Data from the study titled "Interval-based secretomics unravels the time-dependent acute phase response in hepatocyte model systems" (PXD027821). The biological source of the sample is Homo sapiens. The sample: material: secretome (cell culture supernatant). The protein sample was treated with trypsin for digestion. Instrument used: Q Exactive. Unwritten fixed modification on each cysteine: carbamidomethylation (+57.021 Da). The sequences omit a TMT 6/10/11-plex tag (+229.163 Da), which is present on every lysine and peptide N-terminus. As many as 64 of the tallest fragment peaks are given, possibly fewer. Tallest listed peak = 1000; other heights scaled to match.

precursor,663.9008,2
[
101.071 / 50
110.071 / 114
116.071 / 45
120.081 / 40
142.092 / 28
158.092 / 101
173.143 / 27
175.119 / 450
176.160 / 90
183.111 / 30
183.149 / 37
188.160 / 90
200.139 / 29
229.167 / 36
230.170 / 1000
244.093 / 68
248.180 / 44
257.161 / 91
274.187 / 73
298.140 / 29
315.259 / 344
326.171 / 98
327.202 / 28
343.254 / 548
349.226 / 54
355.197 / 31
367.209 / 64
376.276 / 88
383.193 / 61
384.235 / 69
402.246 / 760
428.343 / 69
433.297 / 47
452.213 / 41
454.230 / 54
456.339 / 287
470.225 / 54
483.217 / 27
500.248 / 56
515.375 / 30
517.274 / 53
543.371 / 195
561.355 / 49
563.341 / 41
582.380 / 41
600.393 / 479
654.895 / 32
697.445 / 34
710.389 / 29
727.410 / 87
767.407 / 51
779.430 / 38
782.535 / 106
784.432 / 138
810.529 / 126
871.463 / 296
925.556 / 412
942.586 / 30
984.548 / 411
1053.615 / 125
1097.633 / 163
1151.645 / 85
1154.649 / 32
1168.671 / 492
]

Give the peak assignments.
[(101.07, "imm Q"), (158.09, "y(1)-NH3"), (175.12, "y(1)"), (230.17, "whole tag"), (244.09, "DQ internal"), (257.16, "y(2)-NH3"), (274.19, "y(2)"), (315.26, "a(1)"), (326.17, "PLD internal"), (343.25, "b(1)"), (355.20, "LSGP internal"), (383.19, "GPLD internal"), (384.24, "y(3)-H2O"), (402.25, "y(3)"), (428.34, "a(2)"), (454.23, "PLDQ internal"), (456.34, "b(2)"), (500.25, "y(4)-NH3"), (515.38, "a(3)"), (517.27, "y(4)"), (543.37, "b(3)"), (582.38, "b(4)-H2O"), (600.39, "b(4)"), (654.90, "precursor-H2O^2"), (697.45, "b(5)"), (710.39, "y(6)-NH3"), (727.41, "y(6)"), (767.41, "y(7)-NH3"), (782.54, "a(6)"), (784.43, "y(7)"), (810.53, "b(6)"), (871.46, "y(8)"), (925.56, "b(7)"), (984.55, "y(9)"), (1053.62, "b(8)")]

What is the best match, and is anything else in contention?
  LLSGPLDQVR (confidence 0.99)

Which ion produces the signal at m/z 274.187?
The ion at m/z 274.187 is y(2), corresponding to the last 2 residues (VR), charge 1+.